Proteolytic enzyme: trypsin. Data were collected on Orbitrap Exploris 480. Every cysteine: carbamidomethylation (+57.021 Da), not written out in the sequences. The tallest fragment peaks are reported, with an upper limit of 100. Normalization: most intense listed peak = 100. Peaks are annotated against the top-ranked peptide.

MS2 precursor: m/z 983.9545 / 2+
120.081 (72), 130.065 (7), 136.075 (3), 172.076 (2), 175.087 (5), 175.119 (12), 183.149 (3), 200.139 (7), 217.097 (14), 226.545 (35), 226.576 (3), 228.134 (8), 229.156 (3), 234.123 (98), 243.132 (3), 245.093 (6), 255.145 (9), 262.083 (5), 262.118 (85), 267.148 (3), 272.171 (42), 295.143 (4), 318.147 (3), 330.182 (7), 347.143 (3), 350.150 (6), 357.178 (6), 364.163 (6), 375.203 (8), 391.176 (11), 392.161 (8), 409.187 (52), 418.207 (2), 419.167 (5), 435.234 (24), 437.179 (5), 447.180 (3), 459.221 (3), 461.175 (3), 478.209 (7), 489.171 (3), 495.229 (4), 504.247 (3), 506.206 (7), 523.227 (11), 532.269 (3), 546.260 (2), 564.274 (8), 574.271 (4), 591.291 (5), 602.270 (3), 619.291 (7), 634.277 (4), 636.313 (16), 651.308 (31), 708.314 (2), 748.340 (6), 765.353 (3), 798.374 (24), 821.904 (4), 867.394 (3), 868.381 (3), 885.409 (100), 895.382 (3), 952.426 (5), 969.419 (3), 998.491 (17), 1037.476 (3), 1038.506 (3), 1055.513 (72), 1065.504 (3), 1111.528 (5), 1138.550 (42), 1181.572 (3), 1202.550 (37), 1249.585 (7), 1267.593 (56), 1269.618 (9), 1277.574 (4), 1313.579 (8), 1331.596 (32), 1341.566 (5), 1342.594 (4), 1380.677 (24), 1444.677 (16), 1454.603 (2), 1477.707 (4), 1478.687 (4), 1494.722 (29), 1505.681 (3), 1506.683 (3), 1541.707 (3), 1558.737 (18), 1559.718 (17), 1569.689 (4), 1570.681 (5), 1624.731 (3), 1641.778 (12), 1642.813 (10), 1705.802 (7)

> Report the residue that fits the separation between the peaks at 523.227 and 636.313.
A difference of 113.086 is observed; it matches leucine or isoleucine (L/I), residue mass 113.084.

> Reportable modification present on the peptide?
Yes; oxidation on M7.

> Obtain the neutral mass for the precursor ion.
A neutral mass of 1965.894 Da follows from (m/z − 1.00728) × 2.

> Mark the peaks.
175.119: y1
272.171: y2
435.234: y3
564.274: y4
651.308: y5
798.374: y6
885.409: y7
998.491: y8
1055.513: y9
1202.550: y10
1331.596: y11
1444.677: y12
1705.802: y14
262.118: b2
409.187: b3
523.227: b4
636.313: b5
765.353: b6
969.419: b8
255.145: y2-17
418.207: y3-17
546.260: y4-18
634.277: y5-17
867.394: y7-18
868.381: y7-17
1138.550: y10-64
1267.593: y11-64
1313.579: y11-18
1380.677: y12-64
1494.722: y13-64
1641.778: y14-64
245.093: b2-17
391.176: b3-18
392.161: b3-17
506.206: b4-17
619.291: b5-17
234.123: a2
200.139: int NL-28
228.134: int NL
243.132: int LE
267.148: int FF-28
295.143: int FF
318.147: int M(+15.99)GI
357.178: int NLE
375.203: int FNL
504.247: int FNLE
120.081: immonium F
136.075: immonium Y

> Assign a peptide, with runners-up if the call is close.
NFFNLEM(+15.99)GISFSEYPR
Confidence: almost certain
Could also be: none in contention

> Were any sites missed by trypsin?
Missed cleavages: none.

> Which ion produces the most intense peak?
mz=885.409; ion=y7; description=the last 7 residues (SFSEYPR), charge 1+

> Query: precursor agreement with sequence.
Theory gives m/z 983.9538; the error is then +0.7 ppm.